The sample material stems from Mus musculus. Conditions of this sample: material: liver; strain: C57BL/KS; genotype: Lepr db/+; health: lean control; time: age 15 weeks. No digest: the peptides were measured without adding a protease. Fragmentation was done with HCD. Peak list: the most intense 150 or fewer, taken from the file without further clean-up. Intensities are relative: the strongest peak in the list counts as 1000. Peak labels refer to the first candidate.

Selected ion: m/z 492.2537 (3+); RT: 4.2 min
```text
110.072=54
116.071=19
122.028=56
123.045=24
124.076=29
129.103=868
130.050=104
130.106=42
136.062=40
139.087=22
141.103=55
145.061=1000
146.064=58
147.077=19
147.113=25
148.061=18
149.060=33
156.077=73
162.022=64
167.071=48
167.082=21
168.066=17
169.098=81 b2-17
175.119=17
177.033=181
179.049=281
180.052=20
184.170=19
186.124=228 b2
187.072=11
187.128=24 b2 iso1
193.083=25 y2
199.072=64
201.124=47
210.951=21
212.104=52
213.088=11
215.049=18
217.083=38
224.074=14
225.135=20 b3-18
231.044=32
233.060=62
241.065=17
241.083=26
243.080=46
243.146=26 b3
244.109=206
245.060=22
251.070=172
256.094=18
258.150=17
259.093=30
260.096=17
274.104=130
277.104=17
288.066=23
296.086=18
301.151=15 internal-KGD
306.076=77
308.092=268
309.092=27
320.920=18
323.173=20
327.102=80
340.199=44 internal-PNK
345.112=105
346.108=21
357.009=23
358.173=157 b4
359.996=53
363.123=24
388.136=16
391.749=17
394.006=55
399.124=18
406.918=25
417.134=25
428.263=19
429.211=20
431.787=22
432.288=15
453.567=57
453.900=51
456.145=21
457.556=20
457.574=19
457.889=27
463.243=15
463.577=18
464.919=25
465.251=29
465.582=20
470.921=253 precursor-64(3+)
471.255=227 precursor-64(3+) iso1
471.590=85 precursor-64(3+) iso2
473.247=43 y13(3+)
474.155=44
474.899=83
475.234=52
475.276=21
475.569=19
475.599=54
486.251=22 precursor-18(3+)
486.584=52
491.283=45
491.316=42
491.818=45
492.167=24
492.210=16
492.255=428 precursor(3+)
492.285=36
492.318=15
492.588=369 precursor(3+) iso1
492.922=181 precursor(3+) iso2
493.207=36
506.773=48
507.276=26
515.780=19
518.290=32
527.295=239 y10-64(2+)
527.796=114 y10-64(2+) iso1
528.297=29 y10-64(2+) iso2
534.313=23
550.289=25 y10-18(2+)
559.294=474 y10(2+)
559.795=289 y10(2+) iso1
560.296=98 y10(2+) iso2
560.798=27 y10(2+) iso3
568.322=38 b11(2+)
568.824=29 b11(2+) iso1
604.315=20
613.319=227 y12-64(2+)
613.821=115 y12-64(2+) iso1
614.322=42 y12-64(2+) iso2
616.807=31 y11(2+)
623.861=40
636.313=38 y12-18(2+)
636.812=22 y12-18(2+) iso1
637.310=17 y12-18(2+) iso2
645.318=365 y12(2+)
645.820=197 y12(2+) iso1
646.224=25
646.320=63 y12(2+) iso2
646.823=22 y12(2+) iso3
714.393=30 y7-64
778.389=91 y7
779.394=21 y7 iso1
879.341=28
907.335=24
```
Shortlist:
- GKGDPNKPRGKM(ox)SS - fairly confident
Modifications: oxidation on M12 | Calculated monoisotopic mass: 1473.7358 Da | Precursor mass error: +2.3 ppm | Backbone bonds with an ion: 7 of 13 | Protein match: High mobility group protein B2 (Hmgb2, P30681) | Protein's organism: Mus musculus